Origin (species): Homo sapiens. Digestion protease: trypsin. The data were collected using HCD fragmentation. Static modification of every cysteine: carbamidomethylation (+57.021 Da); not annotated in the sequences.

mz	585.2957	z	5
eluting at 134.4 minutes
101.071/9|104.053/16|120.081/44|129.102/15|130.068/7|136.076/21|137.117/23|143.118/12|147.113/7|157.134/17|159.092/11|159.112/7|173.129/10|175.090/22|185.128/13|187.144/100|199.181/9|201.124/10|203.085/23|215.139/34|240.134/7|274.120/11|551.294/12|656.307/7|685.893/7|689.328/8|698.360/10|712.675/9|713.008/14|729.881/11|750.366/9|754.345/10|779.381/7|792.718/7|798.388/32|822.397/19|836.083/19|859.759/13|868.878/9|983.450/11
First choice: TLMALGSLAVTKNDGHYRGDPNWFMK (confidence 90%)
PTMs: none | Formula: C130H200N36O37S2 | Matched intensity: 77% | Bond coverage: 12 of 25 | Protein match: Transgelin (TAGLN, Q01995)
Annotated peaks:
  104.053 imm M
  120.081 imm F
  129.102 y1-H2O
  136.076 imm Y
  147.113 y1
  157.134 int(AL-CO)
  159.092 imm W
  173.129 int(SL-CO)
  175.090 int(MA-CO)
  185.128 int(AL)
  187.144 a2
  201.124 int(SL)
  203.085 int(MA)
  215.139 b2
  712.675 y18 3+
  713.008 y18 3+ iso1
  750.366 y19 3+
  754.345 y12 2+
  779.381 y20 3+
  798.388 y21 3+
  822.397 y6
  836.083 y22 3+
  859.759 y23 3+
  868.878 y14 2+
  983.450 y16 2+